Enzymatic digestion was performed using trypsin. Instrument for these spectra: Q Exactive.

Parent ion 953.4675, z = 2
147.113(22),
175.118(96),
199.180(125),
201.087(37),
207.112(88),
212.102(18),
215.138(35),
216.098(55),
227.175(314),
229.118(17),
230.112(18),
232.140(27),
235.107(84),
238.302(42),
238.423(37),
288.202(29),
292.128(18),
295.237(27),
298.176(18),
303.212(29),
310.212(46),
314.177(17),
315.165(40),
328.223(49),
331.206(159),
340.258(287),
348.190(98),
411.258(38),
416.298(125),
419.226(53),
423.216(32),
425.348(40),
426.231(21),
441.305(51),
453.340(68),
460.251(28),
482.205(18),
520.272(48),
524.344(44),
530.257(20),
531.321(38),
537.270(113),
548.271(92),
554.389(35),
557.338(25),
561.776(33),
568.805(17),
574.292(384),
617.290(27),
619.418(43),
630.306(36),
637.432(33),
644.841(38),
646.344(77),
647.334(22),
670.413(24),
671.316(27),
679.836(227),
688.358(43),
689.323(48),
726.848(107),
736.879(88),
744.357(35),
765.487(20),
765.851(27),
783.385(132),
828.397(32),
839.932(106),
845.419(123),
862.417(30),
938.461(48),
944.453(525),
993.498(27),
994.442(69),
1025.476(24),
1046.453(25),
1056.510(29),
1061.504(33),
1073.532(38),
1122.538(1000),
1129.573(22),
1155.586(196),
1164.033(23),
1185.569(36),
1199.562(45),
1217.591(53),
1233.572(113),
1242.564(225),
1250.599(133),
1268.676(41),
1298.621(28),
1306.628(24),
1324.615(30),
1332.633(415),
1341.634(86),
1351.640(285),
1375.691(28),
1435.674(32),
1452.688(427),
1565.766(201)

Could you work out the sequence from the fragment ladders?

The precursor's neutral mass is 1904.920 Da, given m/z 953.4675 and charge 2+.

In the y series, reading runs from the C-terminus and begins at water plus a proton (19.018):
y1 175.118: +156.100 = R
y2 232.140: +57.022 = G
y3 331.206: +99.066 = V
y4 460.251: +129.045 = E
y5 574.292: +114.041 = N
y6 689.323: +115.031 = D
y7 845.419: +156.096 = R
y9 1073.532: +228.113 = a gap that could be D + L/I, or E + V, or M + P
Whole peptide (MH+) minus the last y ion: 832.40 = an unresolved gap

For the b series, read from the N-terminus and start from a proton (1.007):
b2 235.107: +234.100 = a gap that could be A + Y, or F + S, or H + P
b3 348.190: +113.083 = L/I
b4 419.226: +71.036 = A
b5 548.271: +129.045 = E
b6 647.334: +99.063 = V
b 1061.504: +414.170 = an unresolved gap
b 1332.633: +271.129 = a gap that could be D + R

Across the two ladders, b 647.334 to the complement of y 1073.532: 186.07 = a gap that could be W, or A + D, or E + G

Partial sequence: <234.100>LAEV<186.07><228.113>RDNEVGR. Mass does not tell L from I, so L stands for either.

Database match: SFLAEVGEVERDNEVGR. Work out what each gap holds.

Gap 234.100 -> SF (234.100)
Gap 186.07 -> GE (186.064)
Gap 228.113 -> VE (228.111)
Calculated mass 1904.923 Da; observed 1904.920 Da.

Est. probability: 99%
Labelled peaks: 175.118 y1; 232.140 y2; 331.206 y3; 460.251 y4; 574.292 y5; 689.323 y6; 845.419 y7; 1073.532 y9; 537.270 y9^2; 630.306 y11^2; 679.836 y12^2; 744.357 y13^2; 235.107 b2; 348.190 b3; 419.226 b4; 548.271 b5; 647.334 b6; 1061.504 b10; 1332.633 b12; 314.177 y3-NH3; 671.316 y6-H2O; 828.397 y7-NH3; 1056.510 y9-NH3; 1242.564 y11-NH3; 1341.634 y12-NH3; 530.257 b5-H2O; 207.112 a2; 520.272 a5; 944.453 prec-H2O^2